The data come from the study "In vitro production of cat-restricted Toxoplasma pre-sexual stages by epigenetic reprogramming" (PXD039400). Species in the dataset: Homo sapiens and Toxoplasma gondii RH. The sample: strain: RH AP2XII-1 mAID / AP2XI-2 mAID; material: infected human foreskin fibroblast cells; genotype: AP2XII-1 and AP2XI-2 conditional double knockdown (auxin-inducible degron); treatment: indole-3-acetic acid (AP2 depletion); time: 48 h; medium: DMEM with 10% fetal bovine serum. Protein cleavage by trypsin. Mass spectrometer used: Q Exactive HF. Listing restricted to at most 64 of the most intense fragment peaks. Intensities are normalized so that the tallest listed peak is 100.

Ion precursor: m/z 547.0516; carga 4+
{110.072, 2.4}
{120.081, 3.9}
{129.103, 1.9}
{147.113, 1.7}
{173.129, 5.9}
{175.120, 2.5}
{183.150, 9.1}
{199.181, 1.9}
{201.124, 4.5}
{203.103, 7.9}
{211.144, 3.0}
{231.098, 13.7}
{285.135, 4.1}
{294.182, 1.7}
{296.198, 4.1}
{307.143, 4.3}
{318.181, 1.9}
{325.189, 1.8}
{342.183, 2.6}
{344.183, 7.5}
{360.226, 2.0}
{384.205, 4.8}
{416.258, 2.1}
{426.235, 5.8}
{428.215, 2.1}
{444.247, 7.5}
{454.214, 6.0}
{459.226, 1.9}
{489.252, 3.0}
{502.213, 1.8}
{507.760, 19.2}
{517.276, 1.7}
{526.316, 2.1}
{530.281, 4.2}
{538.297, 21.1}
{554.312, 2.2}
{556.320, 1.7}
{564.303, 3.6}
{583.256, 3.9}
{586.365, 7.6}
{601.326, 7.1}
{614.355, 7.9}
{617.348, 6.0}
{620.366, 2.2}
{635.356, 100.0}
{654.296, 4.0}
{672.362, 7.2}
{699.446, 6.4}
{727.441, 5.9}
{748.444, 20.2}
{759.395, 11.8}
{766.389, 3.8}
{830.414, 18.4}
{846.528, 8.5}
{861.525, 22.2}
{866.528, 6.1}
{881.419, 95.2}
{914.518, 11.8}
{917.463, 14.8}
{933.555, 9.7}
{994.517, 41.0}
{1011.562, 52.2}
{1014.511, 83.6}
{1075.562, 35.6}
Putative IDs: {"KVDTIGLVFHPPNM[+15.9949]FINVK": "probable, 90%"}
PTMs: oxidation on M14; Formula: C102H161N25O26S; Theoretical neutral mass: 2184.1765 Da; Precursor error: +0.3 ppm; Backbone bonds with an ion: 8 of 18; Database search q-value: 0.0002; Residues the ladder does not order: K1-T4, I5-G6, V8-H10, P11-N13, F15-I16, N17-V18
Assignments:
147.113 → y1 +K
360.226 → y3 +NV
620.366 → y5 +FI
384.205 → y6(2+) +M[+15.9949]
1075.562 → y9 +PPN
444.247 → b4
614.355 → b6 +IG
727.441 → b7 +L
129.103 → y1-H2O
914.518 → y8-CH4SO
1011.562 → y9-CH4SO
211.144 → b2-NH3
325.189 → b3-H2O
426.235 → b4-H2O
699.446 → a7
110.072 → imm. H
120.081 → imm. F
Further peaks fit a co-eluting peptide: SLLTVLPSASAAFAHR/3 at m/z 547.64, with y1 175.120, b2 201.124, y4 530.281, y5 601.326, y6 672.362, y7 759.395, y9 917.463, y10 1014.511